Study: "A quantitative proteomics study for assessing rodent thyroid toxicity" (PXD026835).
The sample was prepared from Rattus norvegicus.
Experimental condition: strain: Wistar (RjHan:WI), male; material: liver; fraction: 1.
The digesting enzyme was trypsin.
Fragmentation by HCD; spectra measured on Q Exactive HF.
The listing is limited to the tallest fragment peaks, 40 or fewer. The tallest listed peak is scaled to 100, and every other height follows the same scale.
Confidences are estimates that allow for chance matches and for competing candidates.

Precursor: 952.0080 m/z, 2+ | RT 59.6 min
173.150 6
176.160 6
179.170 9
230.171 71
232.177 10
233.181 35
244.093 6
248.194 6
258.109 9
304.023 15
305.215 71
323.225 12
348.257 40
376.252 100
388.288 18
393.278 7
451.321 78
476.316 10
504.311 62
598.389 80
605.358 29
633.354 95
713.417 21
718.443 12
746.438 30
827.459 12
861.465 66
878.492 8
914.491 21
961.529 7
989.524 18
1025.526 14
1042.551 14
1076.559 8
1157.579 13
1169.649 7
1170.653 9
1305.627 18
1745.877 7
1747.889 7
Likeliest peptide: (+304.21)-AQEIDQSNDFK(+304.21)
Confidence: 0.99
Alternative assignments: none found
Cleavages seen: 10 of 10 | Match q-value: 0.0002 | Protein: Isovaleryl-CoA dehydrogenase, mitochondrial (Ivd, P12007) | Organism: Rattus norvegicus | Precursor neutral mass: 1902.001 Da | Residues whose order the peaks leave open: none
Fragment assignments:
451.321: y1
598.389: y2
713.417: y3
827.459: y4
914.491: y5
1042.551: y6
1157.579: y7
376.252: b1
504.311: b2
633.354: b3
746.438: b4
861.465: b5
989.524: b6
1076.559: b7
1305.627: b9
1025.526: y6-NH3
348.257: a1
476.316: a2
605.358: a3
718.443: a4
961.529: a6
244.093: internal DQ
258.109: internal QE
305.215: intact tag